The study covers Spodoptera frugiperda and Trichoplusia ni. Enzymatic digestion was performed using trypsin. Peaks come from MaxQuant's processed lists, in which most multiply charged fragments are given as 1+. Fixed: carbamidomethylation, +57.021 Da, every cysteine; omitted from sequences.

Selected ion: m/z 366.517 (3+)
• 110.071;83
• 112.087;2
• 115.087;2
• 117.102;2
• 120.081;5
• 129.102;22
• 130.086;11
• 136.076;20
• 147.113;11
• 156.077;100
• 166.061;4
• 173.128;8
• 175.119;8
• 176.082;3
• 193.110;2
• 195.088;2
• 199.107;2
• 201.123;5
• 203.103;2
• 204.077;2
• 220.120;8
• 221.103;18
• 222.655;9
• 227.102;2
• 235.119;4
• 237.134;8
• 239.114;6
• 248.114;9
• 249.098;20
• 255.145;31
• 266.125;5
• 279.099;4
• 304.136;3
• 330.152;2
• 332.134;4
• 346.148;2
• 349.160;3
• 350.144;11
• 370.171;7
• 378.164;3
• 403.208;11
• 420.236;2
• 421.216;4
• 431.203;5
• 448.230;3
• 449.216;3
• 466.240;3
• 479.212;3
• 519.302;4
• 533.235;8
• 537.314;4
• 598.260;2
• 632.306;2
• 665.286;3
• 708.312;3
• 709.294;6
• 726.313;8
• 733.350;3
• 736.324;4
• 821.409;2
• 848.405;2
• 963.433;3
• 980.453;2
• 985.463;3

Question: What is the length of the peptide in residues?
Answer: The peptide has 9 residues.

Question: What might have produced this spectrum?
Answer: VQHTVYDVH
ID confidence: confident

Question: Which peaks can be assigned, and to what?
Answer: 156.077 [y(1)], 110.071 [Imm-H], 255.145 [y(2)], 136.076 [Imm-Y], 221.103 [HT-H2O internal], 533.235 [y(4)], 173.128 [TV-CO internal], 237.134 [y(2)-H2O], 370.171 [y(3)], 239.114 [HT internal], 266.125 [QH internal], 201.123 [TV internal], 279.099 [YD internal], 449.216 [b(4)-NH3], 448.230 [b(4)-H2O], 378.164 [VYD internal], 733.350 [y(6)], 479.212 [TVYD internal], 466.240 [b(4)], 980.453 [y(8)-H2O], 632.306 [y(5)]

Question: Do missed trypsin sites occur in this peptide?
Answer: It has none.

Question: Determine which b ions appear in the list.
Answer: b4.